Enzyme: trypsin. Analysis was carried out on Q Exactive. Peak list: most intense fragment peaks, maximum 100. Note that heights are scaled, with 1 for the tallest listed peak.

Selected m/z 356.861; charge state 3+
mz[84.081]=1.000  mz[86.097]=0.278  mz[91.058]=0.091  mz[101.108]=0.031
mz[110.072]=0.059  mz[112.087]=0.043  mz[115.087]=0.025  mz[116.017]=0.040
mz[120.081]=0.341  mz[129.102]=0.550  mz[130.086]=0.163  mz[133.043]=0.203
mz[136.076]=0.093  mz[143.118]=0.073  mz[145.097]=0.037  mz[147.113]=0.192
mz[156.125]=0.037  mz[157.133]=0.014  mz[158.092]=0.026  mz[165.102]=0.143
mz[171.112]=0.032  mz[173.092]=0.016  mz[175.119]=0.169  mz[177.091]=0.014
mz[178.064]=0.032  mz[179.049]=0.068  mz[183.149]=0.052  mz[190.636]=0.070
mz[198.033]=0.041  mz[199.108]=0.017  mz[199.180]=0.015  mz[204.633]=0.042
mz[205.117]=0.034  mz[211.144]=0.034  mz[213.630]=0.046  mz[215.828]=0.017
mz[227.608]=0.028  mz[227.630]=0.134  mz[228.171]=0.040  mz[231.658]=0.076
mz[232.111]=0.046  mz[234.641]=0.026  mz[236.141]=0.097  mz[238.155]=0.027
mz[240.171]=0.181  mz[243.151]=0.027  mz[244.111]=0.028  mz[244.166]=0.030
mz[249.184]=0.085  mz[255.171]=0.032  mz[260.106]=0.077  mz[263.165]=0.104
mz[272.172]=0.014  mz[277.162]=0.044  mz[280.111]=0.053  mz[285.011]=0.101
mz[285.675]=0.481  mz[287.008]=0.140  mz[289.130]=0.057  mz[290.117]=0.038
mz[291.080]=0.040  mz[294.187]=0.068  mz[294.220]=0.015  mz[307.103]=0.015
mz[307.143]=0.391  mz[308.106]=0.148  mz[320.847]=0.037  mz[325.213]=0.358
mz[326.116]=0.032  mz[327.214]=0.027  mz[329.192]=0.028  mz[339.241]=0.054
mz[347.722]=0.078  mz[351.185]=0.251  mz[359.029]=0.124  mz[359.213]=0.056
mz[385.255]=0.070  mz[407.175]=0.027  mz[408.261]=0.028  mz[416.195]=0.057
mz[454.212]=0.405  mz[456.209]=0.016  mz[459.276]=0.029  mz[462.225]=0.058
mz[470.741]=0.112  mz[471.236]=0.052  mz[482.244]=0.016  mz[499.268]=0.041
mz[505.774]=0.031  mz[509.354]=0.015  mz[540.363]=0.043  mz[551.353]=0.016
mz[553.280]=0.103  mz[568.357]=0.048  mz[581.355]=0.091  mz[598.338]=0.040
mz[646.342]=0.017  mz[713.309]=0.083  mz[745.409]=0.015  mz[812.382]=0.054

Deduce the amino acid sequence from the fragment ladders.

Precursor m/z 356.861 at 3+ works out to 1067.561 Da neutral mass.

y ions, from the C-terminus, starting at water plus a proton (19.018):
y1 147.113: +128.095 = K
y2 307.143: +160.030 = C(+57.02)
y3 454.212: +147.069 = F
y4 553.280: +99.068 = V
y5 713.309: +160.029 = C(+57.02)
y6 812.382: +99.073 = V
Gap from the last y ion to MH+: 256.19 = a mass that would fit K + K

That gives [256.19]VC(+57.02)VFC(+57.02)K; these steps do not settle the rest.

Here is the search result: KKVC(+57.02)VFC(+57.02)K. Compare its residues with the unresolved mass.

KK weighs 256.190, for the gap of 256.19.
Whole peptide: calculated 1067.562 Da, measured 1067.561.

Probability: 99%
Annotated peaks:
imm K-NH3	84.081
a1	101.108
imm F	120.081
b2++	129.102
y1-NH3	130.086
imm C(cam)	133.043
y1	147.113
y3++	227.608
b2-NH3	240.171
y2-NH3	290.117
y2	307.143
b3-NH3	339.241
p-NH3+++	351.185
internal-C(+57.02)VF	407.175
y3	454.212
y7-NH3++	462.225
y7++	470.741
b4-NH3	499.268
y4	553.280
b5-NH3	598.338
y5	713.309
b6-NH3	745.409
y6	812.382